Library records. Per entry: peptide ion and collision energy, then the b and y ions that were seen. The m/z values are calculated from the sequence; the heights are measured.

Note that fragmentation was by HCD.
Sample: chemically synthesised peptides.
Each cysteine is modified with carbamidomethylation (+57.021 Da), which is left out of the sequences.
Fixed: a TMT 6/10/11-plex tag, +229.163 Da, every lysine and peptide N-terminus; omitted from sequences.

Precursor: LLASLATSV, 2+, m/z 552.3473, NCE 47
118.086(14%) [y1];
205.118(26%) [y2];
343.254(51%) [b1];
456.338(49%) [b2];
527.375(63%) [b3];
614.407(100%) [b4];
727.492(16%) [b5];
798.529(4%) [b6]

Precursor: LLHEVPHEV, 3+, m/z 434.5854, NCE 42
118.086(8%) [y1];
297.202(57%) [b3(2+)];
343.254(80%) [b1];
361.724(64%) [b4(2+)];
384.188(11%) [y3];
411.258(12%) [b5(2+)];
456.338(100%) [b2];
459.784(2%) [b6(2+)];
481.241(5%) [y4];
593.397(27%) [b3];
722.440(22%) [b4];
821.508(4%) [b5]

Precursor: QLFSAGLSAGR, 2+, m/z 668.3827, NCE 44
175.119(45%) [y1];
232.140(9%) [y2];
303.178(12%) [y3];
358.229(100%) [b1];
390.210(12%) [y4];
471.313(38%) [b2];
503.294(4%) [y5];
560.315(9%) [y6];
618.381(21%) [b3];
631.352(8%) [y7];
705.413(18%) [b4];
718.384(14%) [y8];
776.450(10%) [b5];
833.472(30%) [b6];
865.453(15%) [y9];
946.556(4%) [b7];
978.537(14%) [y10];
1033.588(2%) [b8]

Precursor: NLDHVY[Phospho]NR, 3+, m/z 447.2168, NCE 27
175.119(9%) [y1];
289.162(6%) [y2];
316.134(12%) [y4(2+)];
344.213(8%) [b1];
355.195(100%) [b4(2+)];
384.663(57%) [y5(2+)];
404.729(15%) [b5(2+)];
457.297(13%) [b2];
526.244(12%) [b6(2+)];
532.192(91%) [y3];
572.324(95%) [b3];
583.266(7%) [b7(2+)];
631.260(76%) [y4];
709.383(21%) [b4];
768.319(7%) [y5]

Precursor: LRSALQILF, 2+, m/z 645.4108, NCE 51
166.086(24%) [y1];
279.170(7%) [y2];
329.216(33%) [b4(2+)];
343.254(34%) [b1];
385.758(24%) [b5(2+)];
449.787(41%) [b6(2+)];
499.355(17%) [b2];
586.387(17%) [b3];
657.424(53%) [b4];
770.509(100%) [b5];
898.567(50%) [b6]

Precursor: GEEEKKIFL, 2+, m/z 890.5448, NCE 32
287.192(3%) [b1];
416.234(13%) [b2];
516.292(2%) [b5(2+)];
545.277(13%) [b3];
553.889(17%) [y5(2+)];
618.410(14%) [y6(2+)];
674.319(13%) [b4];
682.931(14%) [y7(2+)];
694.921(60%) [b6(2+)];
747.453(4%) [y8(2+)];
749.512(9%) [y4];
751.463(100%) [b7(2+)];
824.997(86%) [b8(2+)];
1031.577(7%) [b5];
1106.770(9%) [y5];
1235.813(5%) [y6];
1364.855(5%) [y7];
1493.898(3%) [y8]

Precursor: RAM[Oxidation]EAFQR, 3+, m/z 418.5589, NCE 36
175.119(100%) [y1];
193.639(28%) [b1(2+)];
225.627(7%) [y3(2+)];
229.158(6%) [b2(2+)];
261.145(1%) [y4(2+)];
302.676(3%) [b3(2+)];
303.178(35%) [y2];
367.197(15%) [b4(2+)];
386.271(4%) [b1];
402.715(19%) [b5(2+)];
450.246(81%) [y3];
457.308(3%) [b2];
476.250(10%) [b6(2+)];
521.283(88%) [y4];
540.279(4%) [b7(2+)];
650.326(38%) [y5]

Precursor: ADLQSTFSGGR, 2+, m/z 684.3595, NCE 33
175.119(26%) [y1];
232.140(3%) [y2];
289.162(7%) [y3];
301.207(23%) [b1];
376.194(8%) [y4];
416.234(100%) [b2];
523.262(8%) [y5];
529.318(19%) [b3];
624.310(7%) [y6];
657.377(25%) [b4];
711.342(19%) [y7];
744.409(15%) [b5];
839.401(15%) [y8];
845.457(18%) [b6];
952.485(62%) [y9];
992.525(10%) [b7];
1067.512(19%) [y10];
1079.557(7%) [b8];
1136.578(6%) [b9];
1193.600(10%) [b10]

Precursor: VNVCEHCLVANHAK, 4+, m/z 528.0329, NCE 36
292.690(33%) [y3(2+)];
329.239(5%) [b1];
349.711(5%) [y4(2+)];
376.276(67%) [y1];
385.230(6%) [y5(2+)];
426.903(6%) [y9(3+)];
434.764(5%) [y6(2+)];
443.282(25%) [b2];
447.313(100%) [y2];
484.745(29%) [b6(2+)];
491.306(10%) [y7(2+)];
523.261(2%) [y11(3+)];
542.350(23%) [b3];
554.940(6%) [b12(3+)];
564.760(67%) [b7(2+)];
571.321(17%) [y8(2+)];
584.372(12%) [y3];
621.302(51%) [b8(2+)];
639.851(9%) [y9(2+)];
670.836(49%) [b9(2+)];
698.415(6%) [y4];
702.381(15%) [b4];
704.372(4%) [y10(2+)];
706.355(29%) [b10(2+)];
763.376(33%) [b11(2+)];
769.452(9%) [y5];
784.387(3%) [y11(2+)];
831.423(34%) [b5];
868.520(4%) [y6];
968.482(9%) [b6];
981.604(1%) [y7]

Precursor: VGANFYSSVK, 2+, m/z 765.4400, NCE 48
329.239(92%) [b1];
376.276(80%) [y1];
386.260(100%) [b2];
457.297(56%) [b3];
475.344(19%) [y2];
562.376(16%) [y3];
571.340(92%) [b4];
649.408(14%) [y4];
718.409(23%) [b5];
812.472(6%) [y5];
881.472(7%) [b6];
959.540(1%) [y6];
968.504(5%) [b7];
1055.536(1%) [b8]

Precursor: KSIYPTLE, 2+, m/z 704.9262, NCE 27
148.060(3%) [y1];
261.145(13%) [y2];
459.245(48%) [y4];
475.807(75%) [b4(2+)];
524.334(10%) [b5(2+)];
574.858(78%) [b6(2+)];
587.428(4%) [b1];
622.308(9%) [y5];
631.400(100%) [b7(2+)];
674.460(4%) [b2];
787.544(16%) [b3];
950.608(43%) [b4];
1148.708(5%) [b6]